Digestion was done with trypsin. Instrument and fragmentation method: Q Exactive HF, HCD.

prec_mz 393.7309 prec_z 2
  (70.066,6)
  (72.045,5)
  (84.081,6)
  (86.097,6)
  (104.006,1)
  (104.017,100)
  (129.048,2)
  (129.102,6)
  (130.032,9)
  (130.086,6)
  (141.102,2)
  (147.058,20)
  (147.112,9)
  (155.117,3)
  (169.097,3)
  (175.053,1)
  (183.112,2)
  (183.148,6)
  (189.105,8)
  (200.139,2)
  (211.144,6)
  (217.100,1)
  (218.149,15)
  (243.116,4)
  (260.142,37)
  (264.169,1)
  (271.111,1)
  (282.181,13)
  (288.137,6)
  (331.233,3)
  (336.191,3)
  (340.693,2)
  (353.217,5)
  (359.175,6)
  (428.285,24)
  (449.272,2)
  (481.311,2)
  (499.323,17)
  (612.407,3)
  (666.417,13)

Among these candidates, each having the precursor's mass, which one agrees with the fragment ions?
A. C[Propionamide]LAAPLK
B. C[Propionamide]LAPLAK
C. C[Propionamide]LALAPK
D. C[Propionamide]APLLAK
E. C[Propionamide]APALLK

C[Propionamide]LAPLAK, labeled B.

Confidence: 0.99
Peaks accounted for:
mz,ion
70.066,P immonium
84.081,K-NH3 immonium
86.097,L/I immonium
129.102,y1-H2O
130.086,y1-NH3
141.102,int AP-CO
147.058,a1
147.112,y1
169.097,int AP
183.148,int PL-CO
200.139,y2-H2O
211.144,int PL
218.149,y2
260.142,a2
282.181,int LAP
288.137,b2
331.233,y3
353.217,int APLA
359.175,b3
428.285,y4
499.323,y5
612.407,y6